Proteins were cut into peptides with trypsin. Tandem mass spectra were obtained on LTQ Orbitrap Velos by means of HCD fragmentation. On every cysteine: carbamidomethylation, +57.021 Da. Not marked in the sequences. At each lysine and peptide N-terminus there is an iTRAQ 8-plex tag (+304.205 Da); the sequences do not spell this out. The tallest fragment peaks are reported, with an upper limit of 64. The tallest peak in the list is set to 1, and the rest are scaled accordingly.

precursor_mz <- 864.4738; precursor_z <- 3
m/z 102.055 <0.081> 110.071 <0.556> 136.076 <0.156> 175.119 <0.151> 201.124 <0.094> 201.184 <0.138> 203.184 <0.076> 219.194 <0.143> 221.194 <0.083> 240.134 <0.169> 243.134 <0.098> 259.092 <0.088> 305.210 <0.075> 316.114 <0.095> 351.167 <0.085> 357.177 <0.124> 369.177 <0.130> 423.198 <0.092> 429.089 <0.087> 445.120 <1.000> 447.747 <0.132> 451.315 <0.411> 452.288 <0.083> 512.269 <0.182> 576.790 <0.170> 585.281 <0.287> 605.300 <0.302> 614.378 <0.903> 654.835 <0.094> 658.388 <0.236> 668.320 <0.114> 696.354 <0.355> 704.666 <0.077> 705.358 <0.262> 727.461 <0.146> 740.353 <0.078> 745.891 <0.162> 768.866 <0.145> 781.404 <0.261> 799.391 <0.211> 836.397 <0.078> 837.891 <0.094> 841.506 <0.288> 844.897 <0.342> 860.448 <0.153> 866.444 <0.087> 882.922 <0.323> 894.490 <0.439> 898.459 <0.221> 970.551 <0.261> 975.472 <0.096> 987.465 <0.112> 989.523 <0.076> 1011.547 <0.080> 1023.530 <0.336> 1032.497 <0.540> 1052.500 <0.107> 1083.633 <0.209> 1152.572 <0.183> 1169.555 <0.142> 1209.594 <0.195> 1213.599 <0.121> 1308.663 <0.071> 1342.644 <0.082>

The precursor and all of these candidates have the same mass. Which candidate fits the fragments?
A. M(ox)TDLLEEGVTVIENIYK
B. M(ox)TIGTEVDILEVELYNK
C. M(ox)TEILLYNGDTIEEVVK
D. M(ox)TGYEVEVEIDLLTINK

(A)

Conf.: 99%
Identified fragments: {"102.055": "immonium E", "136.076": "immonium Y", "305.210": "intact tag", "316.114": "internal EEG", "357.177": "internal IEN", "451.315": "y1", "614.378": "y2", "668.320": "b3", "727.461": "y3", "781.404": "b4", "841.506": "y4", "894.490": "b5", "970.551": "y5", "1011.547": "y15-NH3^2", "1023.530": "b6", "1083.633": "y6", "1152.572": "b7", "1209.594": "b8", "1308.663": "b9"}